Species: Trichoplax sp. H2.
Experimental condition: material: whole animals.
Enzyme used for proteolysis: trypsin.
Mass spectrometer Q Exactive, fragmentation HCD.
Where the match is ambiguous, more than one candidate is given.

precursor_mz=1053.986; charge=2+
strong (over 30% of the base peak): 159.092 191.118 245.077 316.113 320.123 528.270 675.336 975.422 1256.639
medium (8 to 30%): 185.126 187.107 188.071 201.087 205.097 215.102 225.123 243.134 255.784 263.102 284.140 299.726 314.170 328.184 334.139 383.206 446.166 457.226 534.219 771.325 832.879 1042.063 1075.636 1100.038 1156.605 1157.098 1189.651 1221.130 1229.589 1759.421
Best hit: DVLEAFITENPWVEGSDW [0.99]
Mods: none; Theoretical neutral mass: 2105.9582 Da; Matched intensity: 39%; Backbone bonds with an ion: 9 of 17; Protein: E3 ubiquitin-protein ligase CHIP (TRIADDRAFT_23038, B3RQJ6); Location: 259-276; Precursor neutral mass: 2105.957 Da; Order not fixed by the main ion series: D1-V2, I7-N10, W12-S16
Peak annotations: Imm-W at 159.092, a2 at 187.107, y1 at 205.097, b2 at 215.102, internal-LEA at 314.170, y2 at 320.123, b3 at 328.184, internal-PWV at 383.206, y4-18 at 446.166, b4 at 457.226, b5 at 528.270, b6 at 675.336, y8 at 975.422, b11 at 1229.589